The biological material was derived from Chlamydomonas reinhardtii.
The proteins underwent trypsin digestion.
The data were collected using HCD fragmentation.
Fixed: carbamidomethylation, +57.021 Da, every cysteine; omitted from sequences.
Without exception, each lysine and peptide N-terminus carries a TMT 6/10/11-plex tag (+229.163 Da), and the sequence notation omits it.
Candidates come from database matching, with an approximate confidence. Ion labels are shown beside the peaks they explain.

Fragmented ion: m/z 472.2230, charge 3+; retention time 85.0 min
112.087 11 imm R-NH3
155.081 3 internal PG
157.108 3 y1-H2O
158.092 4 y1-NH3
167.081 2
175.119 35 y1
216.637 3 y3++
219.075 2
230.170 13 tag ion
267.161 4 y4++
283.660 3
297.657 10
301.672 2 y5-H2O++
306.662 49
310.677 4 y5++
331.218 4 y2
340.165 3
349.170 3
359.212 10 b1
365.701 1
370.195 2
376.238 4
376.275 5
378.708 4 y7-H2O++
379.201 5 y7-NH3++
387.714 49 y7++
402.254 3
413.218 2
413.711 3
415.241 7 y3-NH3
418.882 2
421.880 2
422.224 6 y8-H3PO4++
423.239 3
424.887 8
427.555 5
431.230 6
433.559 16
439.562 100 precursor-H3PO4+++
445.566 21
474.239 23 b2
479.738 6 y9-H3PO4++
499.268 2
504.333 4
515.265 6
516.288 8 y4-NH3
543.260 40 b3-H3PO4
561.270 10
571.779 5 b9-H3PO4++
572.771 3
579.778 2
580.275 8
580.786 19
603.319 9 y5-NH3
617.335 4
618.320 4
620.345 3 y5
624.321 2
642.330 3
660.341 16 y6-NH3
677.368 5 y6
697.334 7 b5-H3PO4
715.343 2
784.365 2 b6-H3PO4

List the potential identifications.
EDS[+79.9663]PGSTTRR
Estimated probability: 0.99